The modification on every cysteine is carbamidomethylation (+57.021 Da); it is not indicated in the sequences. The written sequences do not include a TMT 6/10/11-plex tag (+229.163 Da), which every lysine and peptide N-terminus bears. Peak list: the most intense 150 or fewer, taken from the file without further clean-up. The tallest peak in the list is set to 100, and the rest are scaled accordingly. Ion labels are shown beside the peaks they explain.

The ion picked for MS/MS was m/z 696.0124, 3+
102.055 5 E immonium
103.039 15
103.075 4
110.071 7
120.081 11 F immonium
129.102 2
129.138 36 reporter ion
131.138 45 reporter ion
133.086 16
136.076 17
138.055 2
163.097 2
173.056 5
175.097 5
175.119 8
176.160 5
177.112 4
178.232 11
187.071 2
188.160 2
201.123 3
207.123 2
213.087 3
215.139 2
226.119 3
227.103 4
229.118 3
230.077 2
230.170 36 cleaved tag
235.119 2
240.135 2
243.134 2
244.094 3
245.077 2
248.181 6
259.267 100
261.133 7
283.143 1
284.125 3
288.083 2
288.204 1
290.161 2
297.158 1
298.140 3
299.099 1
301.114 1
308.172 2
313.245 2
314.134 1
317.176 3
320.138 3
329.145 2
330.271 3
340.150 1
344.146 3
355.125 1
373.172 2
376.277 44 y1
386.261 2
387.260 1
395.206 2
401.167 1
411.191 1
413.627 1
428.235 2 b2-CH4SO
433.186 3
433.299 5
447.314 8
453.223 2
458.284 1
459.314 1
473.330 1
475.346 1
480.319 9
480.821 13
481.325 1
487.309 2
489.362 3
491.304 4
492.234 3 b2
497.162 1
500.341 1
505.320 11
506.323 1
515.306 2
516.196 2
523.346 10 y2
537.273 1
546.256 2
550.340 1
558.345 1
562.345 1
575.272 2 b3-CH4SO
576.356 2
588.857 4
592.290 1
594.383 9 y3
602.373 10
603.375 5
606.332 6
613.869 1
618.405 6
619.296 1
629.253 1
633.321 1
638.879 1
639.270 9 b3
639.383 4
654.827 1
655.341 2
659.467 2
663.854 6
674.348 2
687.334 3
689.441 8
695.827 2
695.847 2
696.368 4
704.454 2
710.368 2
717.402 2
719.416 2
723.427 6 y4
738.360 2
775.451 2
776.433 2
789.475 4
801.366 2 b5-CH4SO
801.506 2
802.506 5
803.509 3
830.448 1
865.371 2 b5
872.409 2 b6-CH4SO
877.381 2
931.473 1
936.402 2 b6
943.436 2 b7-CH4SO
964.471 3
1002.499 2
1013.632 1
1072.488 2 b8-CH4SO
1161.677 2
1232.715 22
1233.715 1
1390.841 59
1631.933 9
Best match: M(+15.99)DM(+15.99)PEAAENLEAFK, 0.90
Calculated monoisotopic mass: 2085.0164 Da; Mass error: -0.5 ppm; Cleavages seen: 8 of 13; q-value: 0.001; Organism: Bacillus subtilis; Observed mass: 2085.015 Da

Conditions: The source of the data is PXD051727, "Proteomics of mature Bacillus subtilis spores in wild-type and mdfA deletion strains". Species of origin: Bacillus subtilis PY79. Conditions of this sample: strain: PY79; material: mature spores; extract: high pH reversed-phase peptide fraction; fraction: 1. Cleavage enzyme: trypsin. Tandem mass spectra were obtained on Orbitrap Fusion.